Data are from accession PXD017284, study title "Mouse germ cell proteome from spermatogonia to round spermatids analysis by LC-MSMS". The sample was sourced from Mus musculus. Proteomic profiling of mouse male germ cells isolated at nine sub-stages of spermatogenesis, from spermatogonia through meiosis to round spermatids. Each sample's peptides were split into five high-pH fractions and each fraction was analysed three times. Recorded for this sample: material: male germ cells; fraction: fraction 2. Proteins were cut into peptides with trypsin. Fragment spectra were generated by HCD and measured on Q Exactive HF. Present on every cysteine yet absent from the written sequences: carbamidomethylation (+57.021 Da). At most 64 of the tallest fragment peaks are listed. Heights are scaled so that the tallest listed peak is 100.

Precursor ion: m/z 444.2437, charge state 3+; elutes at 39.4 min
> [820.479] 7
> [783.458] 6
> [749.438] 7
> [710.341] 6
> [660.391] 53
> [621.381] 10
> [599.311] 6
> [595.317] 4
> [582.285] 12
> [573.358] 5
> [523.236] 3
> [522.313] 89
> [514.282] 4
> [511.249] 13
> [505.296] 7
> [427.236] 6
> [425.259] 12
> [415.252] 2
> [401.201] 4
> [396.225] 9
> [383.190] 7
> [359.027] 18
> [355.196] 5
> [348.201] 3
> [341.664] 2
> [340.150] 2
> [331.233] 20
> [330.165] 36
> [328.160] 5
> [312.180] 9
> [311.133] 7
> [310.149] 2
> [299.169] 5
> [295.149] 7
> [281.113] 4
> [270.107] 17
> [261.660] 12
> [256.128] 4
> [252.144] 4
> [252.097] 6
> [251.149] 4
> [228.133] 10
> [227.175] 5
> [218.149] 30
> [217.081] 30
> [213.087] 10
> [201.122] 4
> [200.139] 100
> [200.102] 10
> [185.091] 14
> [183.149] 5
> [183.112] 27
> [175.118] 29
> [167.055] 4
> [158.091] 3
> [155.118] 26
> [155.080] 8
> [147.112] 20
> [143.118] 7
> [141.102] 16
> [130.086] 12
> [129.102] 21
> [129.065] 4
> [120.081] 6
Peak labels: y_1 (175.118) | y_2 (312.180) | y_3 (425.259) | y_4 (522.313) | y_4 2+ (261.660) | y_5 (621.381) | y_6 (749.438) | y_7 (820.479) | b_2 (213.087) | b_3 (270.107) | b_4 (383.190) | b_5 (511.249) | b_6 (582.285) | b_7 (710.341) | y_1-NH3 (158.091) | y_2-NH3 (295.149) | b_3-H2O (252.097) | a_2 (185.091) | a_4 (355.196) | int GLQ (299.169) | int QAQ (328.160) | int PLH (348.201) | int PGLQ (396.225) | int PGLQAQ (595.317)
ID: DPGLQAQVPLHR - very high
Modified residues: none | Monoisotopic mass: 1329.7153 Da | Source protein: Predicted gene 4779 (Gm4779, A0A1B0GR91) | Residues: 447-458 | Organism: Mus musculus